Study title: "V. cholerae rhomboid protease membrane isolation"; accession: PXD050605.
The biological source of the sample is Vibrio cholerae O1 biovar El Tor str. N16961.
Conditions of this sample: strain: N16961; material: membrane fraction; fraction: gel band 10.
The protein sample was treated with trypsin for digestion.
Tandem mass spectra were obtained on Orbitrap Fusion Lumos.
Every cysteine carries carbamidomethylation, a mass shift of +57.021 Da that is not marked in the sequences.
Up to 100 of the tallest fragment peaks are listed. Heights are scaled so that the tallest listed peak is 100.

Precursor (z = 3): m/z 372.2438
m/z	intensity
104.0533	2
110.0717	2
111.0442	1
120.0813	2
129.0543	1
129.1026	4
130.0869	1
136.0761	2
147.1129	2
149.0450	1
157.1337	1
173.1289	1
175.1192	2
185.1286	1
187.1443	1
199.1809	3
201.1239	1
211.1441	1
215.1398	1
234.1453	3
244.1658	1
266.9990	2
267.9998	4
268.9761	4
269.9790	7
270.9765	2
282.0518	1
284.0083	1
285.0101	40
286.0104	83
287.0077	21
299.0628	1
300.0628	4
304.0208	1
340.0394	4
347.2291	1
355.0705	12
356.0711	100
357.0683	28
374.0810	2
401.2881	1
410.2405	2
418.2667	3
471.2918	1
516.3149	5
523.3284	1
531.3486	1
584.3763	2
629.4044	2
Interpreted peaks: 129.1026 -> y1-18, 130.0869 -> y1-17, 147.1129 -> y1, 201.1239 -> y4-17^2, 234.1453 -> y2, 347.2291 -> y3, 418.2667 -> y4, 471.2918 -> b5, 531.3486 -> y5, 584.3763 -> b6
First choice: KLAASLLALSK, 90%
Mods: none
Calculated monoisotopic mass: 1113.7121 Da
Protein: 3-ketoacyl-CoA thiolase (fadI, Q9KT59)
Order taken from the database: K1-S5